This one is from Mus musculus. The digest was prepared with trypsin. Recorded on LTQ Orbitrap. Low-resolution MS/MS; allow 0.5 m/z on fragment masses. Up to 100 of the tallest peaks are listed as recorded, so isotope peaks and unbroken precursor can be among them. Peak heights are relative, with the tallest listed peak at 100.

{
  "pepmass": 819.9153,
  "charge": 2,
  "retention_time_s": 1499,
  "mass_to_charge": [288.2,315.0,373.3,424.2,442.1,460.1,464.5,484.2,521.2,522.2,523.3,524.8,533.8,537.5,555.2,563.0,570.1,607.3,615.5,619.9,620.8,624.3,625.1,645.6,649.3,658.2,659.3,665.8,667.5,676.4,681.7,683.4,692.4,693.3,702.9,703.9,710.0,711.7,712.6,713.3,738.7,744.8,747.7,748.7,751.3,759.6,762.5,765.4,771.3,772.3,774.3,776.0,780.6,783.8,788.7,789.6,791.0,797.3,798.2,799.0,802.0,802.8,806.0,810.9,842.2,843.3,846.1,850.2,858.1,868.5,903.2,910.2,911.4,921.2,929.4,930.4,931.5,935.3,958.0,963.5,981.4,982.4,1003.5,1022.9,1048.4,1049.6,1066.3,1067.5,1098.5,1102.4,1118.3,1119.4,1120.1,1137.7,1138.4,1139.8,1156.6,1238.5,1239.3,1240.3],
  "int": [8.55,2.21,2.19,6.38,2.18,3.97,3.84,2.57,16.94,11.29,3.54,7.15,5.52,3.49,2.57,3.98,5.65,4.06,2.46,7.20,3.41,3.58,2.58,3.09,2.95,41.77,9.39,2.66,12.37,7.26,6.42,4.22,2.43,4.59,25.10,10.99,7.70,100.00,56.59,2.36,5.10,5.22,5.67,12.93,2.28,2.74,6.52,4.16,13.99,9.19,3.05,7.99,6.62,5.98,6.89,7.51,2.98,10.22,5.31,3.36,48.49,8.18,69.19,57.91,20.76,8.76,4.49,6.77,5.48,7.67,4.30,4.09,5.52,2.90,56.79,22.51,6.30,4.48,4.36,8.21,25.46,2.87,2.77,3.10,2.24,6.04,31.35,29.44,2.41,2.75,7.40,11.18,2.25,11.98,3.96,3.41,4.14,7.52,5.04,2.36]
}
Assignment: TDALTAHSAIHGTTSR
Probability correct: 0.99
Could also be: none
Calculated mass: 1637.8121 Da
Mass error: +2.4 ppm
Explained intensity: 49%
From protein: SUN domain-containing protein 1 (Sun1, Q9D666)
Location: 195-210
Precursor neutral mass: 1637.816 Da
Interpreted peaks: 521.2 y(5), 658.2 y(6), 771.3 y(7), 842.2 y(8), 929.4 y(9), 1066.3 y(10), 1137.7 y(11), 1238.5 y(12), 711.7 y(14)++, 288.2 b(3), 797.3 b(8), 981.4 b(10), 911.4 y(9)-H2O, 1048.4 y(10)-H2O, 1119.4 y(11)-H2O, 667.5 y(13)-H2O++, 702.9 y(14)-H2O++, 484.2 b(5)-H2O, 555.2 b(6)-H2O, 963.5 b(10)-H2O, 810.9 precursor-H2O++, 659.3 y(6) iso1, 798.2 b(8) iso1, 843.3 y(8) iso1, 930.4 y(9) iso1, 982.4 b(10) iso1